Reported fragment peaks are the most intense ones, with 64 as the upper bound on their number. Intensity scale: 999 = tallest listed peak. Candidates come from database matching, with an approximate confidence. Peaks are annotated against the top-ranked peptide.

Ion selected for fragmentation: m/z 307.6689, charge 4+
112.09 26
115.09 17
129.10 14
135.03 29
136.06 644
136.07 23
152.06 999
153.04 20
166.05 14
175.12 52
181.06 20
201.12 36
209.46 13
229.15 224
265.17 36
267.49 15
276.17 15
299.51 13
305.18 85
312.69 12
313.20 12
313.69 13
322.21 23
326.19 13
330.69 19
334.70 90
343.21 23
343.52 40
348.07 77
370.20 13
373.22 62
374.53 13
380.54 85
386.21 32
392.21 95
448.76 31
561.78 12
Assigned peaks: {"175.12": "y1", "276.17": "y2", "373.22": "y3", "265.17": "y4²⁺", "343.21": "y5²⁺", "229.15": "y5³⁺", "267.49": "y6³⁺", "305.18": "y7³⁺", "343.52": "y8³⁺", "386.21": "y9³⁺", "334.70": "y5-NH3²⁺", "392.21": "y6-NH3²⁺", "448.76": "y7-NH3²⁺", "112.09": "immonium R-NH3"}
Ranked matches:
1. AQDLDRRPTR | 99%
Monoisotopic mass: 1226.6480 Da; Mass error: -1.2 ppm; Share of listed intensity explained: 28%; Bond coverage: 9 of 9; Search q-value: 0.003; Stretches of unproven order: none

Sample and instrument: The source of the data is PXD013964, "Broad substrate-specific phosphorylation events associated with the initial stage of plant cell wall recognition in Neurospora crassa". The analysed material came from Neurospora crassa. Conditions of this sample: strain: FGSC 2489; genotype: wild type; medium: Vogel's salts, pre-grown on 2% sucrose; treatment: D-galacturonic acid + L-rhamnose; dose: 1 mM each; time: 2 minute. Digestion: trypsin. Spectra were acquired on Q Exactive.